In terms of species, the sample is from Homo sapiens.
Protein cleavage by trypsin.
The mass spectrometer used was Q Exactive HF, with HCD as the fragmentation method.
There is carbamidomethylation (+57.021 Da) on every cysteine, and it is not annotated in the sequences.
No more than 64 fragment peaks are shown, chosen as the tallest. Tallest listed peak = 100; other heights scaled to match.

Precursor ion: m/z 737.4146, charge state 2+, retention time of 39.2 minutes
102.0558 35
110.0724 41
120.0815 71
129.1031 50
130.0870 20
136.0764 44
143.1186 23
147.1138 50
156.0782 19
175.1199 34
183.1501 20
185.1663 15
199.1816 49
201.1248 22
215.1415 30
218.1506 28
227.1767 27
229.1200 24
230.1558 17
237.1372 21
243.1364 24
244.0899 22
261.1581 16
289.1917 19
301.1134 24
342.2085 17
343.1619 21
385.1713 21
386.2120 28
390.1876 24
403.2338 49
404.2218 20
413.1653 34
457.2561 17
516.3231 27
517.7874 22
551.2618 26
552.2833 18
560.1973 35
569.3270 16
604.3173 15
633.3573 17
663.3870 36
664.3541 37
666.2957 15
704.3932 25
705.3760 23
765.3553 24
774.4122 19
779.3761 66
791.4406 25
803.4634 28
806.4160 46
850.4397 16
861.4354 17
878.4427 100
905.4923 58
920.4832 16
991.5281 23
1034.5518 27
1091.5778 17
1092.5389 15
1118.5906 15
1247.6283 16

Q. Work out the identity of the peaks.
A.
175.1199,y_1+ +R
386.2120,y_3+ +PN
457.2561,y_4+ +A
604.3173,y_5+ +F
705.3760,y_6+ +T
806.4160,y_7+ +T
905.4923,y_8+ +V
1118.5906,y_10+ +NV
1247.6283,y_11+ +E
227.1767,b_2+ +LI
569.3270,b_5+ +ENV
199.1816,a_2+
343.1619,int. ENV
102.0558,Imm-E
120.0815,Imm-F

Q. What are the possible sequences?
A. LIENVVTTFAPNR (0.99)

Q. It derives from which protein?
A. Laminin subunit beta-1 (LAMB1, P07942), residues 95 to 107.

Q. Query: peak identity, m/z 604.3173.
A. The ion at m/z 604.3173 is y_5+, corresponding to the last 5 residues (FAPNR), charge 1+.